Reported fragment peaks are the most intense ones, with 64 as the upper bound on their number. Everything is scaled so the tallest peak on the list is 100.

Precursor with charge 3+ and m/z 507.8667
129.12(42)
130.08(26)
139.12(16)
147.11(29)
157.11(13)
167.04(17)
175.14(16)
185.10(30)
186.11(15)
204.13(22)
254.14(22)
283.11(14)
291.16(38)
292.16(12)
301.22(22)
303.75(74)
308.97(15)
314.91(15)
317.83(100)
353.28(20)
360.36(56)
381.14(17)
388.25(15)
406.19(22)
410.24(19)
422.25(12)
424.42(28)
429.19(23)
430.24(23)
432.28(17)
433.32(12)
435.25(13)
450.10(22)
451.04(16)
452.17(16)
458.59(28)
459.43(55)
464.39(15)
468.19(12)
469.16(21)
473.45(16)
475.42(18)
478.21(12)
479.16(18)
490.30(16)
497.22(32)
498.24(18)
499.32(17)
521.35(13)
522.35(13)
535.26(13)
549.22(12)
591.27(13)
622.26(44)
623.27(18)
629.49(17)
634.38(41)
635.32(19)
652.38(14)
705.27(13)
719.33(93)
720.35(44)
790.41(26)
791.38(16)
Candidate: S(ph)PSGGEHAPSEDSGK (prob. 0.85); SPS(ph)GGEHAPSEDSGK (prob. 0.10)
PTMs: phosphorylation on S1; Matched intensity: 47%; Bonds covered: 10 of 14; Species: Mus musculus; Observed mass: 1520.578 Da; Order not shown by the fragments: S1-P2, S3-E6
Explained peaks (top candidate):
129.12(42) (y1-H2O)
130.08(26) (none)
139.12(16) (none)
147.11(29) (y1)
157.11(13) (none)
167.04(17) (b2-H3PO4)
175.14(16) (none)
185.10(30) (none)
186.11(15) (none)
204.13(22) (y2)
254.14(22) (b3-H3PO4)
283.11(14) (none)
291.16(38) (y3)
292.16(12) (none)
301.22(22) (none)
303.75(74) (none)
308.97(15) (none)
314.91(15) (none)
317.83(100) (b7-H3PO4++)
353.28(20) (b8-H3PO4++)
360.36(56) (y7++)
381.14(17) (a4)
388.25(15) (none)
406.19(22) (y4)
410.24(19) (none)
422.25(12) (none)
424.42(28) (none)
429.19(23) (none)
430.24(23) (none)
432.28(17) (none)
433.32(12) (none)
435.25(13) (none)
450.10(22) (none)
451.04(16) (none)
452.17(16) (none)
458.59(28) (none)
459.43(55) (none)
464.39(15) (y9++)
468.19(12) (none)
469.16(21) (none)
473.45(16) (none)
475.42(18) (parent-H3PO4+++)
478.21(12) (none)
479.16(18) (none)
490.30(16) (none)
497.22(32) (b6-H3PO4)
498.24(18) (none)
499.32(17) (none)
521.35(13) (none)
522.35(13) (none)
535.26(13) (y5)
549.22(12) (none)
591.27(13) (none)
622.26(44) (y6)
623.27(18) (y6 isotope)
629.49(17) (y13++)
634.38(41) (none)
635.32(19) (none)
652.38(14) (none)
705.27(13) (b8-H3PO4)
719.33(93) (y7)
720.35(44) (y7 isotope)
790.41(26) (y8)
791.38(16) (y8 isotope)

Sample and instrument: This sample is of Mus musculus origin. Note that the instrument was Orbitrap Fusion Lumos. Fragments were measured at unit resolution, so match them within 0.5 m/z.